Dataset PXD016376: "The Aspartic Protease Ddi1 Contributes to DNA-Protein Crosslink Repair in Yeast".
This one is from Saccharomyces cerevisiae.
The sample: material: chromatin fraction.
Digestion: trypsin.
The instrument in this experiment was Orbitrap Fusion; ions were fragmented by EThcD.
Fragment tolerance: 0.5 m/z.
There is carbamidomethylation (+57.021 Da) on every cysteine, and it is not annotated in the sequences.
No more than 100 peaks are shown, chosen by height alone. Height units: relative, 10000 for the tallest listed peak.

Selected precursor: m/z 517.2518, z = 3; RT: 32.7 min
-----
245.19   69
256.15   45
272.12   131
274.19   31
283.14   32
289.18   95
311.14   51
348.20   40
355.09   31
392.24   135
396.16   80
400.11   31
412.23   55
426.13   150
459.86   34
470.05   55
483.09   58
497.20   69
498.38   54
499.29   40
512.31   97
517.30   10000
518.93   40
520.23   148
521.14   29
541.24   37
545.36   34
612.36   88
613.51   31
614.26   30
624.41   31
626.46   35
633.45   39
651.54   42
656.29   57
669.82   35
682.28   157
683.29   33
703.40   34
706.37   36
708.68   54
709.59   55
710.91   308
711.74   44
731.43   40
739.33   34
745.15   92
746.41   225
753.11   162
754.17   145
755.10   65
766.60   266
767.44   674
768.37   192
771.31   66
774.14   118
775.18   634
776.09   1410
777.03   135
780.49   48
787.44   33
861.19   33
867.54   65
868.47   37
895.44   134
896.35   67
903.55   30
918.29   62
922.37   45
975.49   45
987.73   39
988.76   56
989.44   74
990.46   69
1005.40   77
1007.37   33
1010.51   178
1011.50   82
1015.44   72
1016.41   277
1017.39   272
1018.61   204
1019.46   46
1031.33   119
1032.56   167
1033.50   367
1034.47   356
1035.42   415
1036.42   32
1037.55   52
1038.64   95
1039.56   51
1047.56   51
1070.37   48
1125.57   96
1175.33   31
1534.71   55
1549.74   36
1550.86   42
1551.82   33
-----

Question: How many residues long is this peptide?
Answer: Its length is 13 residues.

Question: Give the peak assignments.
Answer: 245.19 (c2), 289.18 (z3), 392.24 (c3), 426.13 (z4), 459.86 (z8++), 497.20 (b8++), 520.23 (c4), 541.24 (z5), 633.45 (c5), 656.29 (z6), 682.28 (c11++), 710.91 (c12++), 780.49 (c6), 895.44 (c7), 918.29 (z8), 1010.51 (c8), 1031.33 (z9), 1125.57 (c9)

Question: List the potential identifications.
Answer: {"RAFQLFDDDHTGK": "99%"}

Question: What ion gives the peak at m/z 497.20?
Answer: mz=497.20; ion=b8++; description=the first 8 residues (RAFQLFDD), charge 2+